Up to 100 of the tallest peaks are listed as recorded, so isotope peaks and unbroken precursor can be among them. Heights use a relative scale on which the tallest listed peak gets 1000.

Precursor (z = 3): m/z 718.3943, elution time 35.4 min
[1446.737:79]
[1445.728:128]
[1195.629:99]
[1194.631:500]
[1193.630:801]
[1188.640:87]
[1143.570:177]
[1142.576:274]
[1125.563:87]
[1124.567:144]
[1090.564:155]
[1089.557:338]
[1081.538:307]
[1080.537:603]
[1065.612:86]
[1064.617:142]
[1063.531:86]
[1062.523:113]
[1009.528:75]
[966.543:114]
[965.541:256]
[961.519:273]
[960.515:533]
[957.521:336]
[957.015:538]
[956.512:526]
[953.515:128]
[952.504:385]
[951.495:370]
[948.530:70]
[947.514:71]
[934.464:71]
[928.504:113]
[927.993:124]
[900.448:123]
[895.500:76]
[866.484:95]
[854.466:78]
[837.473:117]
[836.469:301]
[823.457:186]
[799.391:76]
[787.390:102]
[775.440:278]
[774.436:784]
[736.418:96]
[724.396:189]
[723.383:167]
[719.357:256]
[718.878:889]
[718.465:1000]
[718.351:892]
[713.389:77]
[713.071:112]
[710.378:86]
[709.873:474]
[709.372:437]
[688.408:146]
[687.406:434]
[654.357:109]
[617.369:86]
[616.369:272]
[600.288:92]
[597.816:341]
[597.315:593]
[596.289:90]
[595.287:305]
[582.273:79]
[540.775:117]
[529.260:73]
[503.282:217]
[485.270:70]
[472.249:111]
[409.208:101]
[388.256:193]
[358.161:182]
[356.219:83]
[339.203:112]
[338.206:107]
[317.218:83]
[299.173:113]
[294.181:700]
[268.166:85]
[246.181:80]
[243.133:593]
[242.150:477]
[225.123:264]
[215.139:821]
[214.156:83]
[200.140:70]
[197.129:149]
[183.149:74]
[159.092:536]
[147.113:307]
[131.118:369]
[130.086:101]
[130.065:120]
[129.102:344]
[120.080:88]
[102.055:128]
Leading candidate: LQGPLAKGEAVEWSALDAAVK, probability 99%
Modified residues: none; Formula: C97H157N25O30; Calculated monoisotopic mass: 2152.1528 Da; Cleavages seen: 14 of 20; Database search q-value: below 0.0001; Protein match: 4Fe-4S ferredoxin iron-sulfur binding domain-containing protein (Celly_1857, F0RCI3); Location: 150-170; Protein's organism: Cellulophaga lytica; Measured neutral mass: 2152.161 Da; Order not fixed by the main ion series: L1-Q2, P4-K7, G8-A10
Ion assignments: 102.055 imm. E; 129.102 y1-H2O; 130.086 y1-NH3; 147.113 y1; 159.092 imm. W; 214.156 a2; 225.123 b2-NH3; 242.150 b2; 246.181 y2; 268.166 GPL internal; 299.173 b3; 317.218 y3; 339.203 GPLA internal; 388.256 y4; 472.249 y9-NH3 2+; 485.270 y5-H2O; 503.282 y5; 616.369 y6; 617.369 y6 isotope; 687.406 y7; 688.408 y7 isotope; 774.436 y8; 775.440 y8 isotope; 956.512 y19 2+; 957.015 y19 2+ isotope; 957.521 y19 2+ 2nd isotope; 960.515 y9; 961.519 y9 isotope; 965.541 b10; 966.543 b10 isotope; 1064.617 b11; 1065.612 b11 isotope; 1089.557 y10; 1090.564 y10 isotope; 1445.728 y14; 1446.737 y14 isotope

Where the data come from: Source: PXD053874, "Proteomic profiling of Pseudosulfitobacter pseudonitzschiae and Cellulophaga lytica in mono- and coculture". The study covers Cellulophaga lytica and Pseudosulfitobacter pseudonitzschiae. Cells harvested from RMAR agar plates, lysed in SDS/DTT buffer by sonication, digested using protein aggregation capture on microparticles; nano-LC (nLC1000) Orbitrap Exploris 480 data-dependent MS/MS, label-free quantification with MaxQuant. Experimental condition: material: cells from agar colonies; medium: RMAR agar (1.2% agar). Enzymatic digestion was performed using trypsin. The measurements used Orbitrap Exploris 480 as the mass spectrometer and HCD for fragmentation.